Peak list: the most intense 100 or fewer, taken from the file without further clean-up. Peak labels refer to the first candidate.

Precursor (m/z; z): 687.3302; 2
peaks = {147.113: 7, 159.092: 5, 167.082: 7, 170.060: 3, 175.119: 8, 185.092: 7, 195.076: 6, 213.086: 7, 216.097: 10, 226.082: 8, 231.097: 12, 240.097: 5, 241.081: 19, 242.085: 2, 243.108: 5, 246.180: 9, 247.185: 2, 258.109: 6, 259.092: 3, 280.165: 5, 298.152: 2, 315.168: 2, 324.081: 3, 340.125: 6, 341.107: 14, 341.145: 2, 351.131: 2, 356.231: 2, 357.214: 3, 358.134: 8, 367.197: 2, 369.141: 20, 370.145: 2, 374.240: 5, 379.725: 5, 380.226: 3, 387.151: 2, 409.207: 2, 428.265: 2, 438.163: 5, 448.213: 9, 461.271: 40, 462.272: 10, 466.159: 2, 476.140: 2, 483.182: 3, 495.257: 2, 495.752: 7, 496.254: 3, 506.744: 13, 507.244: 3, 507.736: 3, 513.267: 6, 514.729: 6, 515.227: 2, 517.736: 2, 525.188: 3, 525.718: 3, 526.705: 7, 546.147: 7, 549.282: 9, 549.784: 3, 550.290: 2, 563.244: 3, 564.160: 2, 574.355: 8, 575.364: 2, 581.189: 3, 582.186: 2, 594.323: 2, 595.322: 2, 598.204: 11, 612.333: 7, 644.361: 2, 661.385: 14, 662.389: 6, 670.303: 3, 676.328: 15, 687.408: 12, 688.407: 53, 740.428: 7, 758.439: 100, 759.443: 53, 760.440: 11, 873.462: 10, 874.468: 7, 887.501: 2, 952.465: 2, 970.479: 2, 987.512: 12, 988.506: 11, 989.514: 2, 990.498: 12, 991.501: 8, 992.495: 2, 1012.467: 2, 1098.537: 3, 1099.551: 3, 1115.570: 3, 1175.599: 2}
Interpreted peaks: 147.113 = y1 +K, 246.180 = y2 +V, 374.240 = y3 +Q, 461.271 = y4 +S, 574.355 = y5 +I, 661.385 = y6 +S, 758.439 = y7 +P, 379.725 = y7++, 873.462 = y8 +D, 987.512 = y9 +N, 1115.570 = y10 +Q, 259.092 = b2 +EE, 387.151 = b3 +Q, 356.231 = y3-H2O, 357.214 = y3-NH3, 644.361 = y6-NH3, 740.428 = y7-H2O, 970.479 = y9-NH3, 1098.537 = y10-NH3, 549.282 = y10-H2O++, 241.081 = b2-H2O, 369.141 = b3-H2O, 483.182 = b4-H2O, 598.204 = b5-H2O, 231.097 = a2, 167.082 = PS-H2O internal, 185.092 = PS internal, 213.086 = DP internal, 216.097 = SQ internal, 240.097 = EQ-H2O internal, 243.108 = QN internal, 258.109 = EQ internal, 315.168 = SQV internal, 358.134 = QND internal, 513.267 = PSISQ internal, 612.333 = PSISQV internal, 242.085 = b2-H2O iso1, 247.185 = y2 iso1, 370.145 = b3-H2O iso1, 380.226 = y7++ iso1, 462.272 = y4 iso1, 549.784 = y10-H2O++ iso1, 550.290 = y10-H2O++ iso2, 575.364 = y5 iso1, 662.389 = y6 iso1, 759.443 = y7 iso1, 760.440 = y7 iso2, 874.468 = y8 iso1
Putative peptide: EEQNDPSISQVK (almost certain)
Formula: C56H92N16O24
Calculated monoisotopic mass: 1372.6470 Da
Protein: Similar to expressed sequence AW413625 (Predicted) (Fam111a, A6I0E1)
Observed mass: 1372.646 Da
Order not shown by the fragments: none

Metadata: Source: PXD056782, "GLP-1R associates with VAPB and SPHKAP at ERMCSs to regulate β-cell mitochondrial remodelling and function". Sample from Rattus norvegicus. Sample details: material: beta cell line (insulinoma cells); extract: anti-FLAG co-immunoprecipitate, on-bead tryptic digest. Cleavage enzyme: trypsin. Tandem mass spectra were obtained on Q Exactive by means of HCD fragmentation.